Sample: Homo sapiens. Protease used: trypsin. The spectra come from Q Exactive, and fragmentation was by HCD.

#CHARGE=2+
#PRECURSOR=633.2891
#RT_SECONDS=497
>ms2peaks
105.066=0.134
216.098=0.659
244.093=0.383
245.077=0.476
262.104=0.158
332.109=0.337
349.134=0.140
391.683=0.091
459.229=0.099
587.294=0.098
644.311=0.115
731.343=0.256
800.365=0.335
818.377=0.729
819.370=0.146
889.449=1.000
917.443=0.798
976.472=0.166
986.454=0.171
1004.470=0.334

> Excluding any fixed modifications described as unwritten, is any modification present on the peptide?
None to report.

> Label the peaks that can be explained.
{"a9": 889.449, "b9": 917.443, "b8": 818.377, "int SQ": 216.098, "y2-NH3": 245.077, "y2-H2O": 244.093, "y3-NH3": 332.109, "b8-H2O": 800.365, "b10": 1004.470, "b7": 731.343, "b10-H2O": 986.454, "y2": 262.104, "y3": 349.134, "b6": 644.311, "b4": 459.229, "b5": 587.294}

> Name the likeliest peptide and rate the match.
TSRNQGSSVSQD (0.99)